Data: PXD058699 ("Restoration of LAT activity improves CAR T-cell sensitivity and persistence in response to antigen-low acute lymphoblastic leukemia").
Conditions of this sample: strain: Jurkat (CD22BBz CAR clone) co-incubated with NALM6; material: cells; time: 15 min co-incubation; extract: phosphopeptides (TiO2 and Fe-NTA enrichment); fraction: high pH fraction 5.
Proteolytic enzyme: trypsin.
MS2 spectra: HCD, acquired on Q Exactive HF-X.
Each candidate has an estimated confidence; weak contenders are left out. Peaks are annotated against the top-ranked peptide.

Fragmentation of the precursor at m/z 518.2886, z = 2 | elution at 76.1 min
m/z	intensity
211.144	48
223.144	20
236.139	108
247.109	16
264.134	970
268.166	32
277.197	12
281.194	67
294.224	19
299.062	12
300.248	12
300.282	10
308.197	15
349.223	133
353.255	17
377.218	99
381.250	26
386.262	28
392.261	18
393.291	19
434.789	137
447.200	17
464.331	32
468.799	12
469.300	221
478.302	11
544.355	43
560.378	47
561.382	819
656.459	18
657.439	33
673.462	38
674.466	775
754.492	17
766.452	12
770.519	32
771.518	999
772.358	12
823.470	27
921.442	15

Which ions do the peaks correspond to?
internal-PL at 211.144 | b3-H3PO4 at 264.134 | internal-PAV at 268.166 | y2-NH3 at 277.197 | y5++ at 281.194 | y2 at 294.224 | internal-PPL at 308.197 | b4-H3PO4 at 377.218 | internal-LPAV at 381.250 | y7++ at 386.262 | y3 at 393.291 | y8++ at 434.789 | y4 at 464.331 | prec-H3PO4++ at 469.300 | internal-PLPAV at 478.302 | y5-NH3 at 544.355 | y5 at 561.382 | y6-NH3 at 657.439 | y6 at 674.466 | y7-NH3 at 754.492 | y7 at 771.518

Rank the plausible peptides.
S(+79.97)PPLPAVIR(+6.02) (confidence 99%)

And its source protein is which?
ATPase MORC2 (MORC2, Q9Y6X9), residues 615 to 623.

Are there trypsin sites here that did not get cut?
No site was missed.

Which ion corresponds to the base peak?
m/z 771.518 is y7: the last 7 residues (PLPAVIR), charge 1+.

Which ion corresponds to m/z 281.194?
m/z 281.194: y5++, the last 5 residues (PAVIR), charge 2+.